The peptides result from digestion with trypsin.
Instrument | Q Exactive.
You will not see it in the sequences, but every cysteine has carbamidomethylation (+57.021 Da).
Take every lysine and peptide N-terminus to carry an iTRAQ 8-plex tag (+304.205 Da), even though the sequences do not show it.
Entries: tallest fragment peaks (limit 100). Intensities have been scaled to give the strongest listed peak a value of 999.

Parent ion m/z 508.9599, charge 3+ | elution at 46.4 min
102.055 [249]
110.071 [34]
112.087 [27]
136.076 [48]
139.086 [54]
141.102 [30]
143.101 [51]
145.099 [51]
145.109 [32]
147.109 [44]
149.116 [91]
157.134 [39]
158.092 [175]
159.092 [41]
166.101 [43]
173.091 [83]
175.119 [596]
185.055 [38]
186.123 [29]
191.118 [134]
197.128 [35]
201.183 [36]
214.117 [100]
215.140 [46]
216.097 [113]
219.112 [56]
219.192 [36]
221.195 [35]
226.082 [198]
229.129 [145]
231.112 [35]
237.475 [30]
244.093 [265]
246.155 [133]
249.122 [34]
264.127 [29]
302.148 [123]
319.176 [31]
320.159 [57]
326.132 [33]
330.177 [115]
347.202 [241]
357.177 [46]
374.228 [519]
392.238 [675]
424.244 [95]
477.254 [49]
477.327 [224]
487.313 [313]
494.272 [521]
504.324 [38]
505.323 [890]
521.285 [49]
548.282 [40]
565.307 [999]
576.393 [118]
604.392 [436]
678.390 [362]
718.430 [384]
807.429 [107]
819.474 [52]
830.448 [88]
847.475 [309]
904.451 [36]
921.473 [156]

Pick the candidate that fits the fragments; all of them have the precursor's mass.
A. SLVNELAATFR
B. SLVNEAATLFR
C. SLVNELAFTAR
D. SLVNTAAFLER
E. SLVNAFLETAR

C.

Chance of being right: 0.99
Fragment annotation:
- Imm-E, 102.055
- Imm-R-NH3, 112.087
- y1-NH3, 158.092
- internal TA, 173.091
- y1, 175.119
- internal VN-CO, 186.123
- internal AF-CO, 191.118
- internal VN, 214.117
- internal NE-CO, 216.097
- internal AF, 219.112
- internal NE-H2O, 226.082
- y2-NH3, 229.129
- internal FT-H2O, 231.112
- internal NE, 244.093
- y2, 246.155
- internal FT, 249.122
- internal AFT-H2O, 302.148
- internal AFT, 320.159
- y3-NH3, 330.177
- y3, 347.202
- internal NEL, 357.177
- b1, 392.238
- a2, 477.327
- b2-H2O, 487.313
- y4, 494.272
- b2, 505.323
- y5-NH3, 548.282
- y5, 565.307
- a3, 576.393
- b3, 604.392
- y6, 678.390
- b4, 718.430
- y7, 807.429
- b5-NH3, 830.448
- b5, 847.475
- y8-NH3, 904.451
- y8, 921.473